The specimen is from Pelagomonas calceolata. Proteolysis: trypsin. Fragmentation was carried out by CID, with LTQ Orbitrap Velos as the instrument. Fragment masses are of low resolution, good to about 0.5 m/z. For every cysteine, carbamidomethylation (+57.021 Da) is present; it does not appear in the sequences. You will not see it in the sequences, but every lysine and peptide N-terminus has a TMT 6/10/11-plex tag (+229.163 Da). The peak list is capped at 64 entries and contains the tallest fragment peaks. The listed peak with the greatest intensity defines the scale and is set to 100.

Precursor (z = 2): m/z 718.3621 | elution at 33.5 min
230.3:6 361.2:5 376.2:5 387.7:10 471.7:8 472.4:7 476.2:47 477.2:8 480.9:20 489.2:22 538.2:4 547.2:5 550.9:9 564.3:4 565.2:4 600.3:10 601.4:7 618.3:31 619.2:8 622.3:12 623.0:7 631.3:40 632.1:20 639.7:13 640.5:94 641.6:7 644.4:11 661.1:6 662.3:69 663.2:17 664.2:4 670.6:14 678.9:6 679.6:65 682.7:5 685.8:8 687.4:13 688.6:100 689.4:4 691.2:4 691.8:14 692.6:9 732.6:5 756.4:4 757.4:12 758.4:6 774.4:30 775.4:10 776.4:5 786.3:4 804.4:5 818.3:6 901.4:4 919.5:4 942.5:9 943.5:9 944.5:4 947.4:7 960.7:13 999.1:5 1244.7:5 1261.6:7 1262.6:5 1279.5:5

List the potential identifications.
MDADRELSGGR
Certainty: 99%

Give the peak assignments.
y4	376.2
y5	489.2
y6	618.3
y7	774.4
y7++	387.7
y9++	480.9
y10++	538.2
b1	361.2
b2	476.2
b3	547.2
b4	662.3
b5	818.3
b6	947.4
b10	1261.6
b10++	631.3
y6-H2O	600.3
y7-H2O	756.4
y7-NH3	757.4
y9-H2O	942.5
b4-H2O	644.4
a6	919.5
b2 isotope	477.2
y6 isotope	619.2
b4 isotope	663.2
y7-NH3 isotope	758.4
y7 isotope	775.4
b10 isotope	1262.6